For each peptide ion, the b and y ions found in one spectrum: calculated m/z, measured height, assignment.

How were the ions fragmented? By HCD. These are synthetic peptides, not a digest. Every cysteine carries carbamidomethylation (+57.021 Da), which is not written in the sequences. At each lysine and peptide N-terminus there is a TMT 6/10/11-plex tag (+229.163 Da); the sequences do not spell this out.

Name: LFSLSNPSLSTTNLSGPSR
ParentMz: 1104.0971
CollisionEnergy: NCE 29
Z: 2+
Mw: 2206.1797
x: [175.1190, 343.2543, 490.3227, 577.3547, 690.4388, 777.4708, 891.5137, 1019.5116, 1188.6826, 1316.6804, 1430.7234, 1517.7554, 1630.8395, 1717.8715, 1864.9399]
int: [1428, 5712, 2856, 1428, 2856, 2856, 7143, 2856, 1428, 9999, 1428, 4284, 1428, 2856, 2856]
assignment: ["y1", "b1", "b2", "b3", "b4", "b5", "b6", "y10", "b9", "y13", "y14", "y15", "y16", "y17", "y18"]

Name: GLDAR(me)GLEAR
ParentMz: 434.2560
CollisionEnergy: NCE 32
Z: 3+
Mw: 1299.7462
x: [175.1190, 246.1561, 287.1917, 375.1987, 378.7319, 393.7327, 400.2757, 407.2426, 463.7847, 515.3027, 528.3060, 545.3042, 563.8245, 586.3398]
int: [500, 1899, 100, 200, 100, 9999, 300, 100, 200, 4699, 1400, 800, 300, 200]
assignment: ["y1", "y2", "b1", "y3", "b5++", "y7++", "b2", "b6++", "b7++", "b3", "b8++", "y5", "b9++", "b4"]

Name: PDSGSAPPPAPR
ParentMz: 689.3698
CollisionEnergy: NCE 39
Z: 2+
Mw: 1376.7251
x: [175.1190, 272.1717, 343.2088, 353.2057, 440.2616, 442.2499, 529.2819, 537.3143, 586.3034, 634.3671, 673.3354, 705.4042, 744.3726, 792.4363, 841.4253, 849.4577, 936.4897, 1051.5167, 1106.5680]
int: [3401, 3401, 300, 300, 1100, 9999, 1000, 1400, 1200, 5000, 3601, 800, 9799, 600, 1000, 700, 3300, 400, 300]
assignment: ["y1", "y2", "y3", "y7++", "y4", "b2", "b3", "y5", "b4", "y6", "b5", "y7", "b6", "y8", "b7", "y9", "y10", "y11", "b10"]

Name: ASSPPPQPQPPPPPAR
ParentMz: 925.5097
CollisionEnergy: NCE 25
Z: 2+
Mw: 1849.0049
x: [175.1190, 301.2073, 343.2088, 388.2393, 440.2616, 475.2714, 537.3143, 572.3242, 591.3250, 634.3671, 639.8513, 669.3769, 688.3777, 731.4199, 731.8937, 775.4097, 859.4785, 894.4882, 956.5312, 991.5410, 1084.5898, 1119.5996, 1181.6426, 1216.6523, 1278.6953, 1313.7051, 1375.7480, 1462.7802, 1549.8121]
int: [700, 1800, 100, 1899, 600, 9198, 800, 500, 100, 800, 1200, 200, 9999, 5000, 500, 200, 100, 2700, 3100, 100, 100, 4599, 1100, 500, 2600, 200, 7299, 900, 1400]
assignment: ["y1", "b1", "y3", "b2", "y4", "b3", "y5", "b4", "y11++", "y6", "y12++", "b5", "y13++", "y7", "y14++", "y15++", "y8", "b7", "y9", "b8", "y10", "b9", "y11", "b10", "y12", "b11", "y13", "y14", "y15"]

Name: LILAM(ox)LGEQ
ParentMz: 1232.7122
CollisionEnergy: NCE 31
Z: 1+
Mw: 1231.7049
x: [147.0764, 333.1405, 343.2543, 446.2245, 456.3383, 569.4224, 593.2599, 640.4595, 787.4949, 890.4652, 900.5790, 957.6005, 1086.6431]
int: [200, 100, 3899, 400, 6801, 8197, 200, 9999, 4599, 100, 2099, 1100, 1800]
assignment: ["y1", "y3", "b1", "y4", "b2", "b3", "y5", "b4", "b5", "y8", "b6", "b7", "b8"]

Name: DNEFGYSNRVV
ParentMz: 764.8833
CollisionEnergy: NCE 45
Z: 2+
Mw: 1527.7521
x: [118.0863, 217.1547, 345.1971, 373.2558, 459.2401, 487.2987, 574.3307, 588.2827, 656.8096, 706.3438, 735.3511, 737.3940, 792.3726, 794.4155, 941.4839, 955.4359, 1042.4679, 1070.5265, 1156.5109, 1184.5695]
int: [300, 800, 9999, 1300, 4899, 800, 800, 9799, 200, 100, 3000, 300, 6699, 700, 1100, 1000, 400, 200, 600, 1200]
assignment: ["y1", "y2", "b1", "y3", "b2", "y4", "y5", "b3", "b9++", "b10++", "b4", "y6", "b5", "y7", "y8", "b6", "b7", "y9", "b8", "y10"]

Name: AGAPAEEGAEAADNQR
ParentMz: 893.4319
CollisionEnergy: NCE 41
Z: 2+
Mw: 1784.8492
x: [175.1190, 301.2073, 303.1775, 358.2288, 417.2205, 429.2659, 526.3187, 532.2474, 597.3558, 603.2845, 674.3217, 726.3984, 855.4410, 912.4624, 931.4228, 983.4995, 1060.4653, 1112.5421, 1357.5979]
int: [3000, 1899, 1000, 4499, 9999, 3798, 300, 1899, 1000, 400, 900, 800, 700, 800, 800, 600, 500, 800, 800]
assignment: ["y1", "b1", "y2", "b2", "y3", "b3", "b4", "y4", "b5", "y5", "y6", "b6", "b7", "b8", "y9", "b9", "y10", "b10", "y13"]

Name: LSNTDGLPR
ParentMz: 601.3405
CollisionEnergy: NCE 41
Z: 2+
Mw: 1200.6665
x: [175.1190, 272.1717, 343.2543, 385.2558, 430.2863, 442.2773, 544.3292, 557.3042, 645.3769, 658.3519, 760.4039, 772.3948, 817.4253, 859.4268, 930.5094]
int: [1600, 2199, 1800, 200, 900, 9999, 1100, 300, 600, 300, 3798, 400, 4199, 1500, 900]
assignment: ["y1", "y2", "b1", "y3", "b2", "y4", "b3", "y5", "b4", "y6", "b5", "y7", "b6", "y8", "b7"]

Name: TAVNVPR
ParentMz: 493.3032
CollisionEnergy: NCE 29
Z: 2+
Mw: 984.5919
x: [175.1190, 272.1717, 331.2179, 371.2401, 402.2550, 485.2831, 501.3234, 584.3515, 615.3663, 655.3886, 714.4348]
int: [2600, 2099, 1400, 300, 1100, 500, 1700, 600, 7797, 2800, 9999]
assignment: ["y1", "y2", "b1", "y3", "b2", "y4", "b3", "y5", "b4", "y6", "b5"]

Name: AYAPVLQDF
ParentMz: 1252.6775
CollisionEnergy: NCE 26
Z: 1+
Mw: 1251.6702
x: [301.2073, 409.1718, 464.2707, 522.2559, 535.3077, 632.3605, 718.3770, 731.4290, 789.4141, 844.5130, 952.4775, 972.5716, 1087.5985]
int: [1000, 300, 3200, 500, 9999, 600, 4799, 5800, 1300, 6201, 600, 4799, 6899]
assignment: ["b1", "y3", "b2", "y4", "b3", "b4", "y6", "b5", "y7", "b6", "y8", "b7", "b8"]

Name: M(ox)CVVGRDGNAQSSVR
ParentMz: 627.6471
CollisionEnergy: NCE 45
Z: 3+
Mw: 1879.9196
x: [175.1190, 274.1874, 361.2194, 377.2056, 448.2514, 537.2363, 573.7842, 576.3100, 617.7971, 623.3184, 636.3047, 647.3471, 672.8525, 735.3731, 752.8679, 761.3900, 818.4115, 933.4385]
int: [9999, 1100, 1200, 700, 2400, 1000, 500, 1500, 400, 800, 500, 2199, 2800, 300, 900, 900, 5097, 2900]
assignment: ["y1", "y2", "y3", "b1", "y4", "b2", "y11++", "y5", "b9++", "y12++", "b3", "y6", "y13++", "b4", "y14++", "y7", "y8", "y9"]

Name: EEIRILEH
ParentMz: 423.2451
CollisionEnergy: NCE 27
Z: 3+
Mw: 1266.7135
x: [156.0768, 285.1194, 359.2128, 379.2239, 390.7400, 398.2034, 435.7660, 455.2613, 488.2554, 492.3080, 511.2875, 556.8293]
int: [4599, 300, 300, 600, 4699, 200, 300, 100, 3200, 1000, 300, 9999]
assignment: ["y1", "y2", "b1", "b4++", "y6++", "y3", "b5++", "y7++", "b2", "b6++", "y4", "b7++"]